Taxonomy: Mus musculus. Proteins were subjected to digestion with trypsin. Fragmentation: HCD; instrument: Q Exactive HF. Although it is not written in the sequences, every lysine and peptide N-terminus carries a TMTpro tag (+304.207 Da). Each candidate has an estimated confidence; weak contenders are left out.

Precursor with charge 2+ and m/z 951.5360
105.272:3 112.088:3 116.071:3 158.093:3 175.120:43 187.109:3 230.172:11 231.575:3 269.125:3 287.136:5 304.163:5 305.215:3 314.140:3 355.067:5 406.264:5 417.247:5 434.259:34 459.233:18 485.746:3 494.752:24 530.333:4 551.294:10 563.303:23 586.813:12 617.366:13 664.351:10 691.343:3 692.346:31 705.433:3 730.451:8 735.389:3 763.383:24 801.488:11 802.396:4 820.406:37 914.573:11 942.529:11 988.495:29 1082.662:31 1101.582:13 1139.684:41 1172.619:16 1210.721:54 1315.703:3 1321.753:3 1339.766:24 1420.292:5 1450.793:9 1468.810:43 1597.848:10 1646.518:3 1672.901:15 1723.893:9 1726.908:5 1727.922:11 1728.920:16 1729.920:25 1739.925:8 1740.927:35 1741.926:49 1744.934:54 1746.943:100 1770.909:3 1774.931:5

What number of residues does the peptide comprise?
Residue count: 15.

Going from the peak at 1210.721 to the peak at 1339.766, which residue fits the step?
The residue matching the gap of 129.045 is glutamate (E), residue mass 129.043.

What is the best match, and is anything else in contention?
EEEAGPALALSLIER - near certain, 99%

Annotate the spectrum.
R-NH3 immonium (112.088), y1-NH3 (158.093), y1 (175.120), y2-NH3 (287.136), y2 (304.163), cleaved tag (305.215), a1 (406.264), y3 (417.247), b1 (434.259), y4 (530.333), b2 (563.303), y5 (617.366), a3 (664.351), b3 (692.346), y6 (730.451), a4 (735.389), b4 (763.383), y7 (801.488), b5-H2O (802.396), b5 (820.406), y8 (914.573), precursor-H2O^2+ (942.529), b7 (988.495), y10 (1082.662), b8 (1101.582), y11 (1139.684), b9 (1172.619), y12 (1210.721), y13-H2O (1321.753), y13 (1339.766), y14-H2O (1450.793), y14 (1468.810)